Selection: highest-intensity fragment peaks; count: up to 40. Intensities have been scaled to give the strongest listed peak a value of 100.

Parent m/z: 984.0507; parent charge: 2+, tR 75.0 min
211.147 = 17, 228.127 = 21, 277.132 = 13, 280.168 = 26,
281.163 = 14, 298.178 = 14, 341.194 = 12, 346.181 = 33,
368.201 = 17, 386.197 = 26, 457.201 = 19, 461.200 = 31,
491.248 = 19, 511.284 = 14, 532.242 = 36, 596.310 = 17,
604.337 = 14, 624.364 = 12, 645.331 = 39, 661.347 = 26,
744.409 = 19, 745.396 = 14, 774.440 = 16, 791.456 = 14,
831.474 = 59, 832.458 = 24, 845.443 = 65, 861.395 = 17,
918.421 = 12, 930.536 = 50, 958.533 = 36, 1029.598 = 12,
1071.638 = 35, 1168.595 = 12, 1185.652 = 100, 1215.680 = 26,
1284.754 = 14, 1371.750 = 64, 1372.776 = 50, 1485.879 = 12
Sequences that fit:
1. ANLSPISVNLITVLADNGR - 0.99
Calculated monoisotopic mass: 1966.0847 Da | Error: +1.1 ppm | Share of listed intensity explained: 46% | Bond coverage: 10 of 18 | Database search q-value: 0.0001 | From protein: Oligomycin sensitivity conferral protein (ATPO, C1BEU0) | Taxon: Oncorhynchus mykiss
Assigned peaks: 281.163: b3-H2O; 346.181: y3; 386.197: b4; 461.200: y4; 511.284: internal-PISVN; 532.242: y5; 645.331: y6; 744.409: y7; 791.456: y15++; 845.443: y8; 958.533: y9; 1185.652: y11; 1371.750: y13

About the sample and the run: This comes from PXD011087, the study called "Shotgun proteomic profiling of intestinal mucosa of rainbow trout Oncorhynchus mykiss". The sample was sourced from Oncorhynchus mykiss. Recorded for this sample: material: posterior intestinal mucosa; treatment: mock exposure (sterile tryptic soya broth); time: 3 days post exposure; extract: FASP tryptic digest. Enzyme: trypsin. Which instrument? TripleTOF 5600.